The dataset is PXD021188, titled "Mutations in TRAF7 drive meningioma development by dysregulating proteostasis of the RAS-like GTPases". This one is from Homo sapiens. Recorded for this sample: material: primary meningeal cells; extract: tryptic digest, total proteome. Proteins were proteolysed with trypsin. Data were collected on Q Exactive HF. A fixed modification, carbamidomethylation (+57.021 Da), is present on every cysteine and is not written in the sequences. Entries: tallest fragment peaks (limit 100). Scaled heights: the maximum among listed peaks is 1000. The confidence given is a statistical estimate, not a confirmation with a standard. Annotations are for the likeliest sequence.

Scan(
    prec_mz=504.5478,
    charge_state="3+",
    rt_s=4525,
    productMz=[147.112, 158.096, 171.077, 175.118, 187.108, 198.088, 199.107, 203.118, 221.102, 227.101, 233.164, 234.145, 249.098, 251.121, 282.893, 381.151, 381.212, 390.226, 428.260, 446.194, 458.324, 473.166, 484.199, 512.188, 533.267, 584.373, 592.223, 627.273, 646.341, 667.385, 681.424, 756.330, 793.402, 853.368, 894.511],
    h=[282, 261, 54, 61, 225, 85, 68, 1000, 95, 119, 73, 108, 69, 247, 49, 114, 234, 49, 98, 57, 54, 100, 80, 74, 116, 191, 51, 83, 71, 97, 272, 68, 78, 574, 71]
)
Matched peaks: 147.112 y1, 234.145 y2, 251.121 a2, 381.151 int(DQH), 381.212 y3, 473.166 int(PEMD), 512.188 int(MDQH), 627.273 y5, 756.330 y6, 853.368 y7
Leading candidate: FMDQHPEMDFSK - 99%
Chemical formula: C66H94N16O21S2
Error: -0.3 ppm
Backbone bonds with an ion: 6 of 11
Protein: Nuclear migration protein nudC (NUDC, Q9Y266)
Precursor neutral mass: 1510.622 Da
Order not fixed by the main ion series: F1-H5, M8-D9